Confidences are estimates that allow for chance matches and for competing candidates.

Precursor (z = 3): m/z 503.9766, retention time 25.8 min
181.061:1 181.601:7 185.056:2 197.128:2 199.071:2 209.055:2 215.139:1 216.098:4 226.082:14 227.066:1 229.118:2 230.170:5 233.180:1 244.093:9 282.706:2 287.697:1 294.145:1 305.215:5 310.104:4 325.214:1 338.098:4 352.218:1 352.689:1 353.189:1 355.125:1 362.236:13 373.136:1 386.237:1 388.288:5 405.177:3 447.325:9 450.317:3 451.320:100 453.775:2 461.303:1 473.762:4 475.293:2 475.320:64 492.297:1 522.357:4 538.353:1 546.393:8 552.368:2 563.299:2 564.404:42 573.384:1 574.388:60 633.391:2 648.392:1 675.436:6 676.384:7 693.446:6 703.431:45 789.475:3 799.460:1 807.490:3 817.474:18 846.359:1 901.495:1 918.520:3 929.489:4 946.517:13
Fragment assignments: 451.320: y1 +K[TMTpro], 564.404: y2 +L, 282.706: y2^2, 693.446: y3 +E, 807.490: y4 +N, 362.236: b1 +[TMTpro]-G, 475.320: b2 +L, 574.388: b3 +V, 703.431: b4 +E, 817.474: b5 +N, 946.517: b6 +E, 675.436: y3-H2O, 789.475: y4-H2O, 918.520: y5-H2O, 799.460: b5-H2O, 929.489: b6-NH3, 447.325: a2, 546.393: a3, 216.098: internal EN-CO, 226.082: internal EN-H2O, 229.118: internal VE, 244.093: internal EN, 355.125: internal ENE-H2O, 373.136: internal ENE, 305.215: tag ion
Top hit: [TMTpro]-GLVENELK[TMTpro] - very high, 99%
Modifications: a TMTpro tag on the N-terminus and a TMTpro tag on K8; Mass error: +1.3 ppm; Organism: Mus musculus; Neutral mass: 1508.908 Da

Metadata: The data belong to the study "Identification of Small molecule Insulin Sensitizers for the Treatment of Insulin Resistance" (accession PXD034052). The sample originates from Mus musculus. Experimental condition: multiplex: pooled TMTpro-16plex channels of mixed experimental conditions. Proteolysis: trypsin. Fragmentation: HCD; instrument: Orbitrap Eclipse.